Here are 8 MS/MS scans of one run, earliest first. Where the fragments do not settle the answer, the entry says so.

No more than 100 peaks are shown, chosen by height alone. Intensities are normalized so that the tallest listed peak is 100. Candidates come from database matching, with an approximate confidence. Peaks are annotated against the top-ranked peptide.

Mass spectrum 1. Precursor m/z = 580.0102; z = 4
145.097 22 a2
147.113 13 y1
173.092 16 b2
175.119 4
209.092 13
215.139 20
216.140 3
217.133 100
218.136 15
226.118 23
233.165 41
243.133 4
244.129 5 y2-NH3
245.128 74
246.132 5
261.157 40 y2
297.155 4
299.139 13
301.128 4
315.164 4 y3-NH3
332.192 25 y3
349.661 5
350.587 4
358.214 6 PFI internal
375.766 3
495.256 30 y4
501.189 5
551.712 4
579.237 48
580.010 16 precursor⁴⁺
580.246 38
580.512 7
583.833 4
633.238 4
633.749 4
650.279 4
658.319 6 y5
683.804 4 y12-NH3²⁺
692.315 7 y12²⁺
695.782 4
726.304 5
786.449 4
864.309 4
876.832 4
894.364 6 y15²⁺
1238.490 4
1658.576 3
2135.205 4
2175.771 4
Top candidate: ATPFIEC(+57.02)N(+0.98)GGRGTC(+57.02)HYYANK [strong]
Calculated mass: 2316.0052 Da; Matched intensity: 29%; From protein: Collagen alpha-2(IV) chain (COL4A2, P08572)

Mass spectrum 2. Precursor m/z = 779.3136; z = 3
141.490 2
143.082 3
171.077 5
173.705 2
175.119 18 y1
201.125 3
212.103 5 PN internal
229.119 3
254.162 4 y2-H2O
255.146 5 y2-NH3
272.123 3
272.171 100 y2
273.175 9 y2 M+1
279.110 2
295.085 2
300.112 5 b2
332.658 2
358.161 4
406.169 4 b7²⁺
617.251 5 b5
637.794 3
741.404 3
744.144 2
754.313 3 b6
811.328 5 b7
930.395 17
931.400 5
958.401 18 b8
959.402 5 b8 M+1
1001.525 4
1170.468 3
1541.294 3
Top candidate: C(+39.99)RPGYHGFPNC(+57.02)QAC(+57.02)TC(+57.02)DPR [weak]

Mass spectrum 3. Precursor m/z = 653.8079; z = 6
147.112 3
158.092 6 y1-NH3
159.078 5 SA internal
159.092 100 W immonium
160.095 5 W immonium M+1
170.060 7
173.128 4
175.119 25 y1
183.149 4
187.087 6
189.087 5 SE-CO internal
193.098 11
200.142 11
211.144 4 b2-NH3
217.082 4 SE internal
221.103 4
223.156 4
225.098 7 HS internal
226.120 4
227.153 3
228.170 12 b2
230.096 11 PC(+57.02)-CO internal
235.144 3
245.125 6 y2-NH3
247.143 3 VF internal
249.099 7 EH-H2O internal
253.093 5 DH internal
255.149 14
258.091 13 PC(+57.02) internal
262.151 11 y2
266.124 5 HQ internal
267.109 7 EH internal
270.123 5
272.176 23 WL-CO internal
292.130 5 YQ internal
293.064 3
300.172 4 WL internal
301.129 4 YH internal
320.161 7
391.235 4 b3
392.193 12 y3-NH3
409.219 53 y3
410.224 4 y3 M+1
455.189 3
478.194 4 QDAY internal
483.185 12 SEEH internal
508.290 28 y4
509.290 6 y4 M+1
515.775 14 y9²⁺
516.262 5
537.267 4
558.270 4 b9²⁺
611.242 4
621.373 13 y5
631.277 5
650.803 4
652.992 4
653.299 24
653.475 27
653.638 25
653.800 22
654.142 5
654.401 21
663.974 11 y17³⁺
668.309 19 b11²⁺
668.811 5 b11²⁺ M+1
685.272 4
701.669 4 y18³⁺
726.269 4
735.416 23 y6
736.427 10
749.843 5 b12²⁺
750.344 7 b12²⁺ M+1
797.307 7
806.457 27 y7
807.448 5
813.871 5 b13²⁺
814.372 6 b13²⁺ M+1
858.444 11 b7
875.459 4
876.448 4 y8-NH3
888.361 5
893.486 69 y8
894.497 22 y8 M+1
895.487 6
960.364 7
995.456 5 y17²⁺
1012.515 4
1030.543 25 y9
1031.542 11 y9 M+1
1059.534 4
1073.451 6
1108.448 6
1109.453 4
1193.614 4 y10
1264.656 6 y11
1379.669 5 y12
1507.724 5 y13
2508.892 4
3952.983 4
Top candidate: VKYKDHSPC(+57.02)YGYQWLSEEHQDAYHSANLVFSR at M+3 [very strong]
Calculated mass: 3913.7907 Da; Matched intensity: 68%; From protein: Alpha-2-macroglobulin (A2M, Q7SIH1)

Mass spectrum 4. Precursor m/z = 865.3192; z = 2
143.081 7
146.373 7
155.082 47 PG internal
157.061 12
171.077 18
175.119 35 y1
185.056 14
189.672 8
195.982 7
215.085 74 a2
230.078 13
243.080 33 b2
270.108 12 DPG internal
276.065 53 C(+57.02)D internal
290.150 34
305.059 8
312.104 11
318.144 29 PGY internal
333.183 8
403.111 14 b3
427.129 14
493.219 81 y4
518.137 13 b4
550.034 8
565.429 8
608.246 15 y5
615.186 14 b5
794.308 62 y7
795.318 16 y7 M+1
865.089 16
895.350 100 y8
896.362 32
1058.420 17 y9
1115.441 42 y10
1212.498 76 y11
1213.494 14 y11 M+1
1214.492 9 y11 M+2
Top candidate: C(+39.99)VC(+57.02)DPGYTGEDC(+57.02)GTR [moderate]

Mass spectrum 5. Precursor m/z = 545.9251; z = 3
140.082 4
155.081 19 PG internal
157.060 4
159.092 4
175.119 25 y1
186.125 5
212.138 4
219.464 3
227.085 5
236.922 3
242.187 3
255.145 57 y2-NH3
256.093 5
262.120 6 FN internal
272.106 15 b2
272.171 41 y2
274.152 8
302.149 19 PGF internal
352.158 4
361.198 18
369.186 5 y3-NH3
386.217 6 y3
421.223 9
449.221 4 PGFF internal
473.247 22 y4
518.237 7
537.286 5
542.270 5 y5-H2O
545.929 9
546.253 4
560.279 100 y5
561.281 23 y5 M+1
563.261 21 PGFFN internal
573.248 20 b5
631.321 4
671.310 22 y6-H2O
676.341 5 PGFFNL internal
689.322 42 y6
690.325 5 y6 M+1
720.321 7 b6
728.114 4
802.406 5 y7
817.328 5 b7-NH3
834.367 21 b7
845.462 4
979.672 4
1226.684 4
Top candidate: C(+39.99)KPGFFNLESSNPR [moderate]

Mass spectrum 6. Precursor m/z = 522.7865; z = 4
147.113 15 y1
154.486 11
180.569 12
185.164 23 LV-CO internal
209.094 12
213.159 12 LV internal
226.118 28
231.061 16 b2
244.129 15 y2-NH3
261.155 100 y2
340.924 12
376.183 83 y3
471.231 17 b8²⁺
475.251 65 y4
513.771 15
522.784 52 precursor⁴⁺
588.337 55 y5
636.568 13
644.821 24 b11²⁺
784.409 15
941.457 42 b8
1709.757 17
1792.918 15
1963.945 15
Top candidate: DDFKGLQHLYALVLVN(+0.98)NK [strong]
Calculated mass: 2087.1051 Da; Matched intensity: 76%; From protein: Biglycan (BGN, P21810)

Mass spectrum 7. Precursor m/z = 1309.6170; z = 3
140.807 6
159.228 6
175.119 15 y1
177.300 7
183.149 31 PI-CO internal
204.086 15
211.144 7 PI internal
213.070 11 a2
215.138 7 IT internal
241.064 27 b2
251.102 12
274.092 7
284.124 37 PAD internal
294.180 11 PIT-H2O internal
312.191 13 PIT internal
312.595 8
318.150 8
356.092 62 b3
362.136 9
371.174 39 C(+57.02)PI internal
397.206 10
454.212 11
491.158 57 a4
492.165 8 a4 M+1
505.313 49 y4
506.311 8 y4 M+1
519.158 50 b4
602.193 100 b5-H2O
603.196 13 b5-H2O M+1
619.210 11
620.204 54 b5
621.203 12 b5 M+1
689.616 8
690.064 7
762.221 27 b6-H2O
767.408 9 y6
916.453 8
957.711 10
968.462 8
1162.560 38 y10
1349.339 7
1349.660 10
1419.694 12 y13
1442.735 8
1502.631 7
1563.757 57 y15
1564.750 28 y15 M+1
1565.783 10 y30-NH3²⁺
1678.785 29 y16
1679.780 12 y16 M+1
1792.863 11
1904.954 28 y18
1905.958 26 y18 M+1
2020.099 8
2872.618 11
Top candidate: C(+39.99)PDYTC(+57.02)PITFSSPADITILLDGSASVGSHNFDTTKR [weak]

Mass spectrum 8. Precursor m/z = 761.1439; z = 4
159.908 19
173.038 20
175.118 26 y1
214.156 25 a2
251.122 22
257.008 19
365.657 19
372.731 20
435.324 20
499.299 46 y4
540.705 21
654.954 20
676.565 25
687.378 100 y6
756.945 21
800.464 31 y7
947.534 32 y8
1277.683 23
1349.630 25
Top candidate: QLN(+0.98)GDAFIGHALQWTLDNVFLSTPNLR [weak] or QLNGDAFIGHALQWTLDN(+0.98)VFLSTPNLR [very weak]

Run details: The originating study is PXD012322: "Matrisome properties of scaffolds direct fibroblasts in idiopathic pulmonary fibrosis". Taxon: Homo sapiens. The study compares decellularized lung scaffolds from healthy donors and idiopathic pulmonary fibrosis (IPF) patients for biomechanics and matrisome composition. Healthy primary lung fibroblasts were repopulated onto both scaffold types in heavy SILAC medium and followed for up to 9 days, so newly made (heavy) proteins could be told apart from preexisting scaffold (light) proteins. Conditions of this sample: clinical group: healthy. The proteins had been digested by trypsin. Spectra from Q Exactive, fragmentation method HCD.